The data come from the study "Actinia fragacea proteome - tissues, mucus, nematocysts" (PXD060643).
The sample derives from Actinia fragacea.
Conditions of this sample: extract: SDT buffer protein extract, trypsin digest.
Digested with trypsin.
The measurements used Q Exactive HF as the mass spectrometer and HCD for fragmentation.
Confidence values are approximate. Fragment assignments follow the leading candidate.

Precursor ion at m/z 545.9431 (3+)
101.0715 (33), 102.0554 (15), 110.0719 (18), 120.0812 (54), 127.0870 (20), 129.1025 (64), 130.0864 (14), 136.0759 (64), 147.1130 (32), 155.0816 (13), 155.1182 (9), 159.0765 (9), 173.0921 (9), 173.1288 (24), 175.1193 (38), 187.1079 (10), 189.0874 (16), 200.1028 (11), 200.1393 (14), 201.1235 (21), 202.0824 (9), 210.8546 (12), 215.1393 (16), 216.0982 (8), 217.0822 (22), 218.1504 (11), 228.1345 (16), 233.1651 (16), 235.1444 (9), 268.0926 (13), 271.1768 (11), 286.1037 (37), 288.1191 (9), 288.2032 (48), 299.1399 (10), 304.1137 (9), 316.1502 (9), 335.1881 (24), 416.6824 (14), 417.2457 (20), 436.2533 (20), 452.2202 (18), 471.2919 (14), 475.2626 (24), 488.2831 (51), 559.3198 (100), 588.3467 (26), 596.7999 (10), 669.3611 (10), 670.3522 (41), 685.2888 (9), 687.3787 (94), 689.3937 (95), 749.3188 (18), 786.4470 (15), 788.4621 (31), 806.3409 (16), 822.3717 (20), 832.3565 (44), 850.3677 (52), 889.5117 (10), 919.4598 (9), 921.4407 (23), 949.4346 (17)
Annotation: 559.3198 y5, 687.3787 y6, 120.0812 immonium F, 850.3677 b8, 488.2831 y4, 288.2032 y2, 832.3565 b8-H2O, 670.3522 y6-NH3, 175.1193 y1, 101.0715 immonium Q, 173.1288 internal TV-CO, 335.1881 y6-H2O++, 921.4407 a9, 201.1235 internal TV, 417.2457 y3, 822.3717 a8, 749.3188 b7, 949.4346 b9, 228.1345 internal VQ, 102.0554 immonium E, 786.4470 y7, 416.6824 b8-H2O++, 200.1393 internal VQ-CO, 271.1768 y2-NH3, 200.1028 internal QA, 159.0765 internal GT, 216.0982 internal GTG
Plausible peptides:
  FDRDGTGTVQAAELR [99%]
Molecular formula: C68H110N22O25
Mass error: +3.8 ppm
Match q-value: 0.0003
Precursor neutral mass: 1634.807 Da
Residues the ladder does not order: F1-G7